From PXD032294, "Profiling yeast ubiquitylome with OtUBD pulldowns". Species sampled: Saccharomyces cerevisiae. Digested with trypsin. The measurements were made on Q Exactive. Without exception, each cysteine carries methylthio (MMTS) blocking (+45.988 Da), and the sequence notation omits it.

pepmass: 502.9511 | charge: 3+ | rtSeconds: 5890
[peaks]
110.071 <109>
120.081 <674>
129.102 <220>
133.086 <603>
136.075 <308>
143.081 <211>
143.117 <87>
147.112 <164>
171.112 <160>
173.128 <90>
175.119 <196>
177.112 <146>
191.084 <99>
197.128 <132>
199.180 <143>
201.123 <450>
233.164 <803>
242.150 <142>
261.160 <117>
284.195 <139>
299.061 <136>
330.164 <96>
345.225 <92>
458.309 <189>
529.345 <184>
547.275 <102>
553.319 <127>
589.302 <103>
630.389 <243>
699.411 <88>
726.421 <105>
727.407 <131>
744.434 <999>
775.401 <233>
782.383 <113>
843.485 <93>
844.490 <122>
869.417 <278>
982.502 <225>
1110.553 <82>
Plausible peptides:
- IGLIQLSNDQHLR, high, 99%
Monoisotopic mass: 1505.8314 Da; Error: +0.0 ppm; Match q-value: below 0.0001; From protein: DnaJ-like chaperone JEM1 (JEM1, P40358); Residues whose order the peaks leave open: I1-G2, N8-D9, Q10-L12
Peaks accounted for:
869.417 → y7
982.502 → y8
175.119 → y1
171.112 → b2
284.195 → b3
553.319 → y4
782.383 → y6
110.071 → immonium H
547.275 → y9-NH3++
143.117 → a2
1110.553 → y9
Probably mixed in: FINTALLGR (2+), giving b2 261.160, y3 345.225, y4 458.309, y5 529.345, y6 630.389, y7 744.434